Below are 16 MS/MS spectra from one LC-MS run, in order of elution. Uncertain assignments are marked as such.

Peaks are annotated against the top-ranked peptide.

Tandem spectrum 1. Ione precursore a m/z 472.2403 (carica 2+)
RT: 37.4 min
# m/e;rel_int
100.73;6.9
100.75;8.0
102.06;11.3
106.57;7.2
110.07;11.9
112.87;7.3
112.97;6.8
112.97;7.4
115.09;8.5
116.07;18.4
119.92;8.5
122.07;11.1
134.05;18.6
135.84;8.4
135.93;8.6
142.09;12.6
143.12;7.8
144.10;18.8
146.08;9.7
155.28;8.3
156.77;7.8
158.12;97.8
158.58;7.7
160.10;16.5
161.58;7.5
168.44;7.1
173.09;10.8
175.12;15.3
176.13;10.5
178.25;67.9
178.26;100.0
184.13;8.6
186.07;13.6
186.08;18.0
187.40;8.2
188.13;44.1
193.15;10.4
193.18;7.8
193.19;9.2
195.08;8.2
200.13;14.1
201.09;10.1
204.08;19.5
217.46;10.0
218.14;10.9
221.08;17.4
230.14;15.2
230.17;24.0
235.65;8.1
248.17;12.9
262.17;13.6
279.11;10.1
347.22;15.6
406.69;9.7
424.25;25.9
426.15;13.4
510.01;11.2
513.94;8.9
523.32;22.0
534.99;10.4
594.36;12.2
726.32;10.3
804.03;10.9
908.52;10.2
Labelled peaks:
immonium E: 102.06
immonium H: 110.07
y1: 134.05
y2: 221.08
cleaved tag: 230.17
b2: 424.25
b3: 523.32
b4: 594.36
Potential peptides:
1) (+229.16)-HGVAESD, probability 0.65
Measured neutral mass: 942.466 Da

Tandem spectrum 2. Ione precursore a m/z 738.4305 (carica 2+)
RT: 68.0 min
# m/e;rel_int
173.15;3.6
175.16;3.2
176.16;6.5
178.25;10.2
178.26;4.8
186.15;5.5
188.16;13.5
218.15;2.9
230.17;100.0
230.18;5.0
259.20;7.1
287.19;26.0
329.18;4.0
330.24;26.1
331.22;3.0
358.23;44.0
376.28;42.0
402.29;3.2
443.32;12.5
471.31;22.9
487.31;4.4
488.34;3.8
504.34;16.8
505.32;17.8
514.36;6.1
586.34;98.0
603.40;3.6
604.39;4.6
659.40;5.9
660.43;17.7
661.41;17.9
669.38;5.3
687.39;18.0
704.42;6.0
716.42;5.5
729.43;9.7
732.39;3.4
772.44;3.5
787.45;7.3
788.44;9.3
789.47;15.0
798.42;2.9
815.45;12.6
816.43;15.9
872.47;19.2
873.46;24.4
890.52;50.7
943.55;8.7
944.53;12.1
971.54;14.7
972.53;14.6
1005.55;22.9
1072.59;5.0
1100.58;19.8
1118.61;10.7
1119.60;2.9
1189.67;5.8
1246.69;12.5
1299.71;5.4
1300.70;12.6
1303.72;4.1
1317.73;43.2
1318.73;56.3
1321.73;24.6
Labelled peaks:
cleaved tag: 230.17
a1: 259.20
b1: 287.19
a2: 330.24
b2: 358.23
y1: 376.28
a3: 443.32
b3: 471.31
y2-18: 487.31
y2: 505.32
b4: 586.34
y3: 604.39
a5: 659.40
y4: 661.41
b5-18: 669.38
b5: 687.39
precursor-18^2: 729.43
y5-17: 772.44
a6: 787.45
y5: 789.47
b6-17: 798.42
b6: 815.45
b7: 872.47
y6: 890.52
a8: 943.55
b8: 971.54
y7: 1005.55
a9: 1072.59
b9: 1100.58
y9: 1189.67
Potential peptides:
1) (+229.16)-GALDTQGVQ(+0.98)K(+229.16), probability 0.75
2) (+229.16)-GALDTQ(+0.98)GVQK(+229.16), probability 0.25
Measured neutral mass: 1474.846 Da

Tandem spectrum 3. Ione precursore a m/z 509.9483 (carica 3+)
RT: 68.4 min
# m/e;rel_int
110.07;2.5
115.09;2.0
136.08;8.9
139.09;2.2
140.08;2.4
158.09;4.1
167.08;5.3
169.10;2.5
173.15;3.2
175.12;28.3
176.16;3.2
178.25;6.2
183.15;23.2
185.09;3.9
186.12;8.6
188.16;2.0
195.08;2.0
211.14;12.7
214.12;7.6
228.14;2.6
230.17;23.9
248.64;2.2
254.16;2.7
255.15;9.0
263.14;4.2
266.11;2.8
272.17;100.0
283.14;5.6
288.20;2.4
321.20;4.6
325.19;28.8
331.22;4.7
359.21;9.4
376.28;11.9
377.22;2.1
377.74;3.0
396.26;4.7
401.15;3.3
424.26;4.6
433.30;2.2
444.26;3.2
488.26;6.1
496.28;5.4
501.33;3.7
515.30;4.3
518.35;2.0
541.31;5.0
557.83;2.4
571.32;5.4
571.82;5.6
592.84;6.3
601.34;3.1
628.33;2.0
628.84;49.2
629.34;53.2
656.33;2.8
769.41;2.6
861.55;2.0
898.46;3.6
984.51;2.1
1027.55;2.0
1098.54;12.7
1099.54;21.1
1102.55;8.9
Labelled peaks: none
Potential peptides: unidentified
Measured neutral mass: 1526.823 Da

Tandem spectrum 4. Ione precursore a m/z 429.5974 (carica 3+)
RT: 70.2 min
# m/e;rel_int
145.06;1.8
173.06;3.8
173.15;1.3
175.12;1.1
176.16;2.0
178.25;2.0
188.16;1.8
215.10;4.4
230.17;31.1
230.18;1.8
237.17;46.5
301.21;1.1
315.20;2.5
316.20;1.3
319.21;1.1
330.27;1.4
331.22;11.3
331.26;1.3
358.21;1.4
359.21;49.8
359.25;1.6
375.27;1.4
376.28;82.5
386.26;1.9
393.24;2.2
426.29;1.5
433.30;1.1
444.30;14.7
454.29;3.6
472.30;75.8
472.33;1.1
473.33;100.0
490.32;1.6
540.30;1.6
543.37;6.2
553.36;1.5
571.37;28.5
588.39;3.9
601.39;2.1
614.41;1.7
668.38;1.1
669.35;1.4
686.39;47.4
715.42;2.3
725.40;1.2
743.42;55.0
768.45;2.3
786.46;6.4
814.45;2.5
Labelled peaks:
int. DG-28: 145.06
int. DG: 173.06
int. VD: 215.10
cleaved tag: 230.17
y2^2: 237.17
a1: 331.22
b1: 359.21
y1-17: 359.25
y1: 376.28
a2: 444.30
b2-18: 454.29
b2: 472.30
y2: 473.33
a3: 543.37
b3-18: 553.36
b3: 571.37
y4: 601.39
b4-18: 668.38
b4: 686.39
a5: 715.42
b5-18: 725.40
b5: 743.42
a6: 786.46
b6: 814.45
Potential peptides:
1) (+229.16)-ELVDGAPK(+229.16), probability 0.99
Explained intensity: 93% | Measured neutral mass: 1285.770 Da | Order not shown by the fragments: none

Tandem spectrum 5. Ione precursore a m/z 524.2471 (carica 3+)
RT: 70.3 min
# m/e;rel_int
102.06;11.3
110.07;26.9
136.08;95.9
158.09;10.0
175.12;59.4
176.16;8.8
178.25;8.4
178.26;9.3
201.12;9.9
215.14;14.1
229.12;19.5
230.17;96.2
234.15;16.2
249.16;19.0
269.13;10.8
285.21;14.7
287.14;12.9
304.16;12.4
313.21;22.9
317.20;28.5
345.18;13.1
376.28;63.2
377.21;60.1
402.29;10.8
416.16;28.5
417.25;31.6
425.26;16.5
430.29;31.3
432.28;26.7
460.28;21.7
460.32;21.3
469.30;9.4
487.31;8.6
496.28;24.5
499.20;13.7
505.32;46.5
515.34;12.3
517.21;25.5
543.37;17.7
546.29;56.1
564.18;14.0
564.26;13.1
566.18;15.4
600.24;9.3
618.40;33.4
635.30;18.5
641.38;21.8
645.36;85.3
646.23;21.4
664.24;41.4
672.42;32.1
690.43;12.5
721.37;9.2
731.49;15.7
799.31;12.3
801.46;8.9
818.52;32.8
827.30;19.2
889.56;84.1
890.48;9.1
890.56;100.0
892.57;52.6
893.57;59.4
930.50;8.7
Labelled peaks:
immonium E: 102.06
immonium H: 110.07
immonium Y: 136.08
y1-17: 158.09
y1: 175.12
y2-17: 287.14
y2: 304.16
b3: 416.16
y3: 417.25
b4-18: 499.20
b4: 517.21
y4: 546.29
b5-64: 600.24
y5: 645.36
b5-18: 646.23
b5: 664.24
a6: 799.31
b6: 827.30
Potential peptides:
1) DYHTM(+15.99)YVVEIER, probability 0.99
Explained intensity: 32% | Measured neutral mass: 1569.719 Da | Order not shown by the fragments: D1-H3

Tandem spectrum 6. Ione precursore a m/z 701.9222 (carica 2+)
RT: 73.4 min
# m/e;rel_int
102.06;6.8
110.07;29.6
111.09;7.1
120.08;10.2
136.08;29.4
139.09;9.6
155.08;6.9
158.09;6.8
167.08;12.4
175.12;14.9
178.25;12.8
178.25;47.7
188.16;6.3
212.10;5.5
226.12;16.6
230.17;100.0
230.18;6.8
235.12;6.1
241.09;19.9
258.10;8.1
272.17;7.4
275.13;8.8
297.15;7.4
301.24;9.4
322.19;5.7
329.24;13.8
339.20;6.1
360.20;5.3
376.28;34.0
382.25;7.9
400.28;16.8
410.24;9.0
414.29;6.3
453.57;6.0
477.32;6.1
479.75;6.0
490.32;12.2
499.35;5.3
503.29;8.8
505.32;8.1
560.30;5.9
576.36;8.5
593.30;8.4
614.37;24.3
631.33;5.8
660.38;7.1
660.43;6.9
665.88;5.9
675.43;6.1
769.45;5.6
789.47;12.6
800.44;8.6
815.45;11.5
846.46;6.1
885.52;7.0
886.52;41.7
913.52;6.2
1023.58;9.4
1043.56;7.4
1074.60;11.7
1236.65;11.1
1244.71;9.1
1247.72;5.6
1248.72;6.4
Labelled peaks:
immonium E: 102.06
cleaved tag: 230.17
a1: 301.24
b1: 329.24
y1: 376.28
b2: 400.28
y2: 490.32
b3: 499.35
b4: 614.37
y4: 660.43
y5: 789.47
b6: 800.44
b7: 913.52
y8: 1074.60
Potential peptides:
1) (+229.16)-VAVDEGINK(+229.16), probability 0.99
Explained intensity: 34% | Measured neutral mass: 1401.830 Da | Cleavage: one end was not made by the enzyme | Order not shown by the fragments: none

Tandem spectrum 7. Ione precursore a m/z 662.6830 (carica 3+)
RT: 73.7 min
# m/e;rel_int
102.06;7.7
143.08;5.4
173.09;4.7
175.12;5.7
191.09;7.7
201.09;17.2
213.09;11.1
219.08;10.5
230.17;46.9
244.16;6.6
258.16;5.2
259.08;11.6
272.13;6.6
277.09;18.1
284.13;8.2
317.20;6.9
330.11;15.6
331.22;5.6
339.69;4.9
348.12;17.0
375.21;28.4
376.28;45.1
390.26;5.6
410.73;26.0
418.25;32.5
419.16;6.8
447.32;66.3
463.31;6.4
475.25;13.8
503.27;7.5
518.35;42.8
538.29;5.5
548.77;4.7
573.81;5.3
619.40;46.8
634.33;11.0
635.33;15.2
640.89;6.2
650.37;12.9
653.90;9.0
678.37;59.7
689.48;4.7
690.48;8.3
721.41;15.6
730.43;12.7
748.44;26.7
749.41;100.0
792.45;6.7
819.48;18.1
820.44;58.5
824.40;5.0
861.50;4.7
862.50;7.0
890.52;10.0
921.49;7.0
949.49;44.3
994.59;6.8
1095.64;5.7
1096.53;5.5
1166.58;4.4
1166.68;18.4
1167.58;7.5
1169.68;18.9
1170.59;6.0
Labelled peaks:
immonium E: 102.06
int. AA: 143.08
int. TA: 173.09
int. M(+15.99)A-28: 191.09
int. AQ(+0.98): 201.09
int. M(+15.99)A: 219.08
cleaved tag: 230.17
int. AAQ(+0.98): 272.13
int. Q(+0.98)M(+15.99): 277.09
b1: 317.20
int. AQ(+0.98)M(+15.99): 348.12
y1: 376.28
a2: 390.26
b2: 418.25
int. AAQ(+0.98)M(+15.99): 419.16
y2: 447.32
y3: 518.35
y4: 619.40
a4: 650.37
b4: 678.37
a5: 721.41
y5-18: 730.43
y5: 748.44
b5: 749.41
a6: 792.45
y6: 819.48
b6: 820.44
y7: 890.52
a7: 921.49
b7: 949.49
b8: 1096.53
Potential peptides:
1) (+229.16)-STPYAAQ(+0.98)M(+15.99)AAETAAK(+229.16), probability 0.99
Explained intensity: 71% | Measured neutral mass: 1985.027 Da | Order not shown by the fragments: P3-Y4

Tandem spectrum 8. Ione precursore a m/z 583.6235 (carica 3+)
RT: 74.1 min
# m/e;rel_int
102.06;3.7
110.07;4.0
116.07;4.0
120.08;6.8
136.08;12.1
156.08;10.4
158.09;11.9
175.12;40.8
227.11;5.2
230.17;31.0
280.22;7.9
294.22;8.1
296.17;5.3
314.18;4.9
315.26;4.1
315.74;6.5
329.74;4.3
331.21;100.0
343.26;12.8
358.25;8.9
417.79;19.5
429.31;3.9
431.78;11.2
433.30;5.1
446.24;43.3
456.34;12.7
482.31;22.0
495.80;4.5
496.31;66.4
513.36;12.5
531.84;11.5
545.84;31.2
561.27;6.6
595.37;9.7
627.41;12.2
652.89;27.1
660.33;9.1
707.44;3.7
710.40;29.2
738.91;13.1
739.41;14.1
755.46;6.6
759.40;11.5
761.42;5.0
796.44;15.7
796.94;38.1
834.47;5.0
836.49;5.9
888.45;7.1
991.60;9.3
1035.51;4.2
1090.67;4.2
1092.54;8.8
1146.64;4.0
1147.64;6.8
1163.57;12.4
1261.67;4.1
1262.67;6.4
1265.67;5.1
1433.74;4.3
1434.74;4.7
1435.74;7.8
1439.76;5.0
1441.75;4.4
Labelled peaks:
immonium E: 102.06
immonium H: 110.07
immonium Y: 136.08
y1: 156.08
y2: 227.11
cleaved tag: 230.17
a1: 315.26
b1: 343.26
b2: 456.34
b3: 513.36
b4: 627.41
b5: 755.46
Potential peptides:
1) (+229.16)-LLGNQEAYEQM(+15.99)AH, probability 0.80
Measured neutral mass: 1747.849 Da

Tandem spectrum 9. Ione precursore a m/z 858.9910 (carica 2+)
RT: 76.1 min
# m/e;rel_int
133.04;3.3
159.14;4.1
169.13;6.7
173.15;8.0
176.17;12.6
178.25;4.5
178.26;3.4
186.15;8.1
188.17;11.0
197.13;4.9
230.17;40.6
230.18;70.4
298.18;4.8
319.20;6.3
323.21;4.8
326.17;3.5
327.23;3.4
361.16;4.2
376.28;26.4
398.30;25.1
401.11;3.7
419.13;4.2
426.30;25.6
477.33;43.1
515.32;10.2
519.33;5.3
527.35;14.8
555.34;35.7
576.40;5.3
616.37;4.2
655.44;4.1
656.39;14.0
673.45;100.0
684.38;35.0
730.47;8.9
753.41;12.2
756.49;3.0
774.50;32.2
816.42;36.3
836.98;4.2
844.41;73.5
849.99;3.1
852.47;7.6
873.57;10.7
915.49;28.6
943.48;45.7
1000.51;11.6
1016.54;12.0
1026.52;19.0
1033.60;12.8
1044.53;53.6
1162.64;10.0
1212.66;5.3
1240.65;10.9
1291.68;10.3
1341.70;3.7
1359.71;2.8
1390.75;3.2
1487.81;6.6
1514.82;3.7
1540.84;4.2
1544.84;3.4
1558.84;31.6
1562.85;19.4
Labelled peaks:
immonium C(cam): 133.04
int. PV-28: 169.13
int. PV: 197.13
cleaved tag: 230.17
int. VTP: 298.18
b1: 327.23
int. C(+57.02)VT: 361.16
y1: 376.28
a2: 398.30
int. EEC(+57.02)-18: 401.11
int. EEC(+57.02): 419.13
b2: 426.30
y2: 477.33
a3: 527.35
b3: 555.34
y3: 576.40
y4-18: 655.44
a4: 656.39
y4: 673.45
b4: 684.38
y5-18: 756.49
y5: 774.50
a5: 816.42
b5: 844.41
precursor-18^2: 849.99
y6: 873.57
a6: 915.49
b6: 943.48
a7: 1016.54
b7-18: 1026.52
y7: 1033.60
b7: 1044.53
y8: 1162.64
a9: 1212.66
b9: 1240.65
y9: 1291.68
b10: 1341.70
y10: 1390.75
Potential peptides:
1) (+229.16)-PVEEC(+57.02)VTPVTK(+229.16), probability 0.99
Explained intensity: 74% | Measured neutral mass: 1715.967 Da | Order not shown by the fragments: none

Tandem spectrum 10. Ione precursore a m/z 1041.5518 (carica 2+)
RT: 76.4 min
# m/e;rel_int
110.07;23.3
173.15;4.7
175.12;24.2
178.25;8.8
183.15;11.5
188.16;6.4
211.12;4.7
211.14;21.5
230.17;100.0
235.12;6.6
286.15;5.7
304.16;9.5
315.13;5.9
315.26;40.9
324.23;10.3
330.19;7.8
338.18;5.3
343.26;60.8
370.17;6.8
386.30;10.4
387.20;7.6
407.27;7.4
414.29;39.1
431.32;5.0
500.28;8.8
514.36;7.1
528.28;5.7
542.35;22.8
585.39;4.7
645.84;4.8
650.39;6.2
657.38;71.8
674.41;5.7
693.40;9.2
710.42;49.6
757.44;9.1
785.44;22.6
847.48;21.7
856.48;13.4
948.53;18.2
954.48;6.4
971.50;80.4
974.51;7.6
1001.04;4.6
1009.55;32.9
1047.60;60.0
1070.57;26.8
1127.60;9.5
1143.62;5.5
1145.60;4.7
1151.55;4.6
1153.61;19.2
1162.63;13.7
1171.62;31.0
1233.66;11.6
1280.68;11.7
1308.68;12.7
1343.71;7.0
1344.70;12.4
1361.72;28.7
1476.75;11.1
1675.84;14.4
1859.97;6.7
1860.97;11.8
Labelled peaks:
immonium H: 110.07
y1: 175.12
int. PL-28: 183.15
int. PL: 211.14
cleaved tag: 230.17
int. HP: 235.12
y2-18: 286.15
y2: 304.16
int. AQD: 315.13
a1: 315.26
int. PLL: 324.23
int. VTH: 338.18
b1: 343.26
a2: 386.30
y3-64: 387.20
b2: 414.29
y4-64: 500.28
a3: 514.36
b3: 542.35
b10-18^2: 645.84
b4: 657.38
y6-64: 710.42
a5: 757.44
b5: 785.44
y7-64: 847.48
b6: 856.48
y8-64: 948.53
b7: 971.50
precursor-64^2: 1009.55
y9-64: 1047.60
b8: 1070.57
a9: 1143.62
b9-18: 1153.61
y10-64: 1162.63
b9: 1171.62
y11-64: 1233.66
a10: 1280.68
b10: 1308.68
y12-64: 1361.72
y13-64: 1476.75
y15-64: 1675.84
Potential peptides:
1) (+229.16)-LAQDQADVTHPLLM(+15.99)ER, probability 0.90
2) (+229.16)-LAQDQADVTHP(+15.99)LLMER, probability 0.05
Explained intensity: 86% | Measured neutral mass: 2081.089 Da | Order not shown by the fragments: P11-M14

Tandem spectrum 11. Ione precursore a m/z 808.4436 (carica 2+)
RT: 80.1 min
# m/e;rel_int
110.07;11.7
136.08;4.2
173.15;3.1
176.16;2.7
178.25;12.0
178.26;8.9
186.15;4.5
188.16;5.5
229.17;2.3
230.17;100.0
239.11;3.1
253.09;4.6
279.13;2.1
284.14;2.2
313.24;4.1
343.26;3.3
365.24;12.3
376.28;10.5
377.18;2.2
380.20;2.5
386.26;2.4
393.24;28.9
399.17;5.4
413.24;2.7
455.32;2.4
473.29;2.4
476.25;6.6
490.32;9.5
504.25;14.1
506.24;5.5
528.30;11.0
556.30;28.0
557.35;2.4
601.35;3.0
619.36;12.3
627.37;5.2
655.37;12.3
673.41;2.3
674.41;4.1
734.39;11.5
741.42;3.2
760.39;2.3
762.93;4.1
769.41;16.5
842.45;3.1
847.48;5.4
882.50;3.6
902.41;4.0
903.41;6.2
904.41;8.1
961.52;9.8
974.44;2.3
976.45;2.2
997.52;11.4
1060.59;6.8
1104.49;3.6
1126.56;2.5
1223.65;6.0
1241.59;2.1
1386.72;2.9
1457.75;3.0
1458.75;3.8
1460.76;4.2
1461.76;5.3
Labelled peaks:
immonium Y: 136.08
cleaved tag: 230.17
a1: 365.24
y1: 376.28
int. YVN: 377.18
b1: 393.24
y2-17: 473.29
y2: 490.32
a2: 528.30
b2: 556.30
y3-18: 601.35
y3: 619.36
a3: 627.37
b3: 655.37
y4: 734.39
a4: 741.42
b4: 769.41
y5: 847.48
b5: 882.50
y6: 961.52
b6: 997.52
y7: 1060.59
b7: 1126.56
y8: 1223.65
Potential peptides:
1) (+229.16)-YYVNIDENK(+229.16), probability 0.99
Explained intensity: 64% | Measured neutral mass: 1614.873 Da | Cleavage: one end was not made by the enzyme | Order not shown by the fragments: none

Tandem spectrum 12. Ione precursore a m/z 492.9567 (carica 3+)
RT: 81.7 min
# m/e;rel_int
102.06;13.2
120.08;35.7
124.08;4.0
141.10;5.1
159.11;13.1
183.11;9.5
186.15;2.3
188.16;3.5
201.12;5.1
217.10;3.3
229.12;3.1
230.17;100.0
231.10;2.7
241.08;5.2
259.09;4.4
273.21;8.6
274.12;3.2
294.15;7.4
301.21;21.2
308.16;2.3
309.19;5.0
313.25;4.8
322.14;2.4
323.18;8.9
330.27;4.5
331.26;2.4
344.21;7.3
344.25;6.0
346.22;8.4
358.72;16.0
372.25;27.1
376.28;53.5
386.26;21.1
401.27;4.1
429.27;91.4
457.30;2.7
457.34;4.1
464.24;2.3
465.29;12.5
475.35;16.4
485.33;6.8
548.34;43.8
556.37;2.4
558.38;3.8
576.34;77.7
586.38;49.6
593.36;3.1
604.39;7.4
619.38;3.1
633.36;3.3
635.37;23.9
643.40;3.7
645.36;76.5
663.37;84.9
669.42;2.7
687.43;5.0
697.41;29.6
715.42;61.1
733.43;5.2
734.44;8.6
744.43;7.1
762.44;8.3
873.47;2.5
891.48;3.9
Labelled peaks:
immonium E: 102.06
immonium F: 120.08
int. VE-28: 201.12
int. VE: 229.12
cleaved tag: 230.17
int. EE(-18.01): 241.08
a1: 273.21
b1: 301.21
a2: 344.25
b2: 372.25
y1: 376.28
a3: 401.27
b3: 429.27
y2-18: 457.34
y2: 475.35
a4: 548.34
b4: 576.34
y3: 586.38
a5: 635.37
b5-18: 645.36
b5: 663.37
y4-18: 697.41
y4: 715.42
a6: 734.44
b6-18: 744.43
b6: 762.44
b7-18: 873.47
b7: 891.48
Potential peptides:
1) (+229.16)-AAGFSVEE(-18.01)VK(+229.16), probability 0.50
2) (+229.16)-AAGFSVE(-18.01)EVK(+229.16), probability 0.40
Measured neutral mass: 1475.848 Da

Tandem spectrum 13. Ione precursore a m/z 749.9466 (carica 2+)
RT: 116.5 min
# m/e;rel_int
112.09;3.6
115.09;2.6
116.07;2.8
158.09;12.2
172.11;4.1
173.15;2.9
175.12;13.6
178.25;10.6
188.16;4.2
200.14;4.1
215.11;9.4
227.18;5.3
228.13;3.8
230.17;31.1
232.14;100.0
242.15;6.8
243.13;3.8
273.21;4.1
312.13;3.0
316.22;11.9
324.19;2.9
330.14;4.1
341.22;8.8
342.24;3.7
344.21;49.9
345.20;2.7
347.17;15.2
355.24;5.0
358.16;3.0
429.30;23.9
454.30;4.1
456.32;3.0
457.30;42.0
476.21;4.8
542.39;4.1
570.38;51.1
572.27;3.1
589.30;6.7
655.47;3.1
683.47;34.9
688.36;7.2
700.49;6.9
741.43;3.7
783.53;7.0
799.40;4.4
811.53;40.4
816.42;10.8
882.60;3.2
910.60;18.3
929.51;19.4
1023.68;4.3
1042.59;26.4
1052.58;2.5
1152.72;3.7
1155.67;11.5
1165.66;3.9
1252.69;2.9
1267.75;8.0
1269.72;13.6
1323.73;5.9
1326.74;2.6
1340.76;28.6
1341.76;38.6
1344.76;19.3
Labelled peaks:
immonium R-17: 112.09
y1-17: 158.09
y1: 175.12
int. QV-28: 200.14
y2-17: 215.11
int. IL: 227.18
int. QV: 228.13
cleaved tag: 230.17
y2: 232.14
int. LQ: 242.15
int. LE: 243.13
a1: 316.22
y3-17: 330.14
int. LQV: 341.22
b1: 344.21
y3: 347.17
int. LLQ: 355.24
int. LED: 358.16
a2: 429.30
int. LLQV: 454.30
b2: 457.30
y4: 476.21
a3: 542.39
b3: 570.38
y5-17: 572.27
y5: 589.30
a4: 655.47
b4: 683.47
y6: 688.36
precursor-17^2: 741.43
a5: 783.53
y7-17: 799.40
b5: 811.53
y7: 816.42
a6: 882.60
b6: 910.60
y8: 929.51
b7: 1023.68
y9: 1042.59
b8: 1152.72
y10: 1155.67
b9: 1267.75
Potential peptides:
1) (+229.16)-NILLQVLEDGR, probability 0.99
Explained intensity: 79% | Measured neutral mass: 1497.879 Da | Cleavage: one end was not made by the enzyme | Order not shown by the fragments: none

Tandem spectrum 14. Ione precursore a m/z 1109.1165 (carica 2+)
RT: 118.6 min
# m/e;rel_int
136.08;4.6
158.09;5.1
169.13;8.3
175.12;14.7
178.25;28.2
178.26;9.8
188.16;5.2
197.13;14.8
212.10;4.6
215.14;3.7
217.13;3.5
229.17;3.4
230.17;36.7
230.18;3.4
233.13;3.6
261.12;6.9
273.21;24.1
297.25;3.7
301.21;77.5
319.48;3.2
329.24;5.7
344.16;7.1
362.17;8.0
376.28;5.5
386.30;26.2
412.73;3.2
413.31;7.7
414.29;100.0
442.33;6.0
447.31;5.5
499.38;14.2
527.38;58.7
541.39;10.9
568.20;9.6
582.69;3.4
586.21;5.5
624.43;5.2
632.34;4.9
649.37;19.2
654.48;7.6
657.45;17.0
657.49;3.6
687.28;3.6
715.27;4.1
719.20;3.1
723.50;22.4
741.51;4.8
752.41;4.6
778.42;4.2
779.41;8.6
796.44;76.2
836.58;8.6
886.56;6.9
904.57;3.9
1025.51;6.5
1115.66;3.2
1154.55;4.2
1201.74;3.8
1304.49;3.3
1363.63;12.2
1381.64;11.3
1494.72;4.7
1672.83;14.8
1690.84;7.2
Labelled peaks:
immonium Y: 136.08
y1-17: 158.09
int. PV-28: 169.13
y1: 175.12
int. PV: 197.13
int. TI: 215.14
cleaved tag: 230.17
int. PY-28: 233.13
int. PY: 261.12
a1: 273.21
b1: 301.21
int. PYT-18: 344.16
int. PYT: 362.17
a2: 386.30
b2: 414.29
a3: 499.38
b3: 527.38
int. P(+15.99)NEND: 586.21
b4: 624.43
y5-17: 632.34
y5: 649.37
b5: 723.50
y6-18: 778.42
y6-17: 779.41
y6: 796.44
b6: 836.58
y8: 1025.51
y9: 1154.55
y11-18: 1363.63
y11: 1381.64
y12: 1494.72
y14-18: 1672.83
y14: 1690.84
Potential peptides:
1) (+229.16)-ALLPVIP(+15.99)NENDFPYTIR, probability 0.75
Measured neutral mass: 2216.218 Da

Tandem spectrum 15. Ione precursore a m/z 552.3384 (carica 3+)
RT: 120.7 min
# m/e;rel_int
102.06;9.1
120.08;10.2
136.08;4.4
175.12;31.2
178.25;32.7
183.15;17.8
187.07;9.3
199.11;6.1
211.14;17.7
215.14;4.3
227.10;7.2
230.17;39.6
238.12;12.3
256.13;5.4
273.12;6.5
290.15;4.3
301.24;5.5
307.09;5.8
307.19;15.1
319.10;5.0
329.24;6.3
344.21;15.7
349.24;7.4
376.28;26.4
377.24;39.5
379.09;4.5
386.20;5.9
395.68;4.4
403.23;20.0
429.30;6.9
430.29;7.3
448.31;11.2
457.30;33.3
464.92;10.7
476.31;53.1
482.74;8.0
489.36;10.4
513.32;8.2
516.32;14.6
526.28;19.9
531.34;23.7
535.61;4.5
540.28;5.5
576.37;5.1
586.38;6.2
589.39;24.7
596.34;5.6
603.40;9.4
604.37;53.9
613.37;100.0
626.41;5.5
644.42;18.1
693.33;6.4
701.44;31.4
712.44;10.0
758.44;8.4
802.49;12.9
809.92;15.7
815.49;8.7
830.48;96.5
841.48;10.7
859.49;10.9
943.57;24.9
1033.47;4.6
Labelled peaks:
immonium E: 102.06
y1: 175.12
int. PL-28: 183.15
int. GE: 187.07
int. PL: 211.14
int. TL: 215.14
cleaved tag: 230.17
y2-17: 273.12
y2: 290.15
a1: 301.24
y5^2: 307.19
b1: 329.24
y3-17: 386.20
y3: 403.23
b2: 430.29
b3-18: 513.32
y4: 516.32
b3: 531.34
y5-17: 596.34
y5: 613.37
b4-18: 626.41
b4: 644.42
b5: 701.44
y6: 712.44
a6: 802.49
b6: 830.48
b7: 943.57
Potential peptides:
1) (+229.16)-VTTLGELVPLLN(+0.98)R, probability 0.99
Explained intensity: 52% | Measured neutral mass: 1653.993 Da | Order not shown by the fragments: none

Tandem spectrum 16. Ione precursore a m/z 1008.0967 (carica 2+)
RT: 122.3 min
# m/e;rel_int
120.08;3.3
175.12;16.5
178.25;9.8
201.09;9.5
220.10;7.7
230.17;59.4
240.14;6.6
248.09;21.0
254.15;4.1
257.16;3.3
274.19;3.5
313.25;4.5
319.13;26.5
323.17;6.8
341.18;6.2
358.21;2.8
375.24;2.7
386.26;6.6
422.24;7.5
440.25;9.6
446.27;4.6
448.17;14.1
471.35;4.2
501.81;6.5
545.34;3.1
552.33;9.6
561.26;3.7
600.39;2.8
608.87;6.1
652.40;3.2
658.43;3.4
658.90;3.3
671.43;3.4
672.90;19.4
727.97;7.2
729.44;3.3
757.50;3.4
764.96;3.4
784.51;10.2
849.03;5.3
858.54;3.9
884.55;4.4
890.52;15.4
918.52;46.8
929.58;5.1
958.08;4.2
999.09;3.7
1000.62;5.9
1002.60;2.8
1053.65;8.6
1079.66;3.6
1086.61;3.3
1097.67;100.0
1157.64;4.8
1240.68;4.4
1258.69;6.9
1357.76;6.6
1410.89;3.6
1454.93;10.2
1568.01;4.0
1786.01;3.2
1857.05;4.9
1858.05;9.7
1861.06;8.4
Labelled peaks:
immonium F: 120.08
y1: 175.12
cleaved tag: 230.17
int. PAA: 240.14
y2-17: 257.16
y2: 274.19
int. PAAT: 341.18
y3-17: 358.21
y3: 375.24
int. PAATV: 440.25
y4: 446.27
y5: 545.34
y6: 658.43
y7: 757.50
y8: 858.54
a5: 890.52
b5: 918.52
y9: 929.58
precursor-18^2: 999.09
y10: 1000.62
y11-18: 1079.66
b7: 1086.61
y11: 1097.67
b8: 1157.64
b9-18: 1240.68
b9: 1258.69
b10: 1357.76
Potential peptides:
1) (+229.16)-FAELK(+100.02)PAATVIVATVR, probability 0.90
Explained intensity: 55% | Measured neutral mass: 2014.179 Da | Order not shown by the fragments: F1-K5

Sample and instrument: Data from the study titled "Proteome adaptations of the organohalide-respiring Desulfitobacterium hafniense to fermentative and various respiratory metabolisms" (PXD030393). This sample is of Desulfitobacterium hafniense DCB-2 origin. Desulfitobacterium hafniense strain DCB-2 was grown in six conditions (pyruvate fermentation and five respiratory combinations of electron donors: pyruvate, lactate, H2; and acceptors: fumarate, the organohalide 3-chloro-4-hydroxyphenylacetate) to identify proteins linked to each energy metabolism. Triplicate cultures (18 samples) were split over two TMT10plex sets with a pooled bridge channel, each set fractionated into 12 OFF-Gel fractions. Recorded for this sample: strain: DCB-2; material: cells; extract: OFF-Gel peptide fraction; fraction: 02. Digest: trypsin. Spectra from Orbitrap Fusion Lumos, fragmentation method HCD.